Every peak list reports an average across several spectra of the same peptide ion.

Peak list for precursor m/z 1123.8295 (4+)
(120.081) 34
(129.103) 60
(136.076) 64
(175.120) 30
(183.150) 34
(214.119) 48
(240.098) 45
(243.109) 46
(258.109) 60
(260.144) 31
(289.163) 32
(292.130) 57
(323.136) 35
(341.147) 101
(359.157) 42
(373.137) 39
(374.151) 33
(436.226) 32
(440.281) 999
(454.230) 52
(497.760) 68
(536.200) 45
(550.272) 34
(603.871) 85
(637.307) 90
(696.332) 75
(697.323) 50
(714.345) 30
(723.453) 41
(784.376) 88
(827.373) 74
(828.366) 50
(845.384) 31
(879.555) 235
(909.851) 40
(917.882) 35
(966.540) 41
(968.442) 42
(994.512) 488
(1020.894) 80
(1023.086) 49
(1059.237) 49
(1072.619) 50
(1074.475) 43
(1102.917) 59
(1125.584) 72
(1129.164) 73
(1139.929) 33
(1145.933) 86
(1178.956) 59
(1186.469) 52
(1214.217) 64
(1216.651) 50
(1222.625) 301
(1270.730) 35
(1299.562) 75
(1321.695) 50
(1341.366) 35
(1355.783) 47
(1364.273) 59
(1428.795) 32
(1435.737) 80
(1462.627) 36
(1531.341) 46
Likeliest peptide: EQTLNQMLVEMDGFEGNEGIIVIAATNRPDVLDPALLRPGR (fairly high, 90%)
Modified residues: none
Elemental formula: C194H319N55O63S2
Monoisotopic mass: 4491.2890 Da
Bond coverage: 19 of 40
Protein match: ATP-dependent zinc metalloprotease FtsH (ftsH, P0AAI3)
Residues: 272-312
Marked peaks:
440.281  y8^2+
879.555  y8
341.147  b3-H2O
1145.933  y32^3+
603.871  y11^2+
1020.894  y29^3+
696.332  b6-H2O
827.373  b7-H2O
1129.164  y21^2+
1214.217  y23^2+
258.109  b2
1364.273  y26^2+
1102.917  y31^3+
1178.956  y33^3+
454.230  b4-H2O
697.323  b6-NH3
1072.619  y20^2+
1216.651  y34^3+
828.366  b7-NH3
1023.086  y19^2+
1059.237  y30^3+
243.109  int(NQ)
240.098  b2-H2O
359.157  b3
966.540  y18^2+
909.851  y26^3+
120.081  immonium F
374.151  int(NQM)
1428.795  y27^2+
845.384  b7
175.120  y1
714.345  b6

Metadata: The biological material was derived from Escherichia coli. Precursor fragmentation: HCD.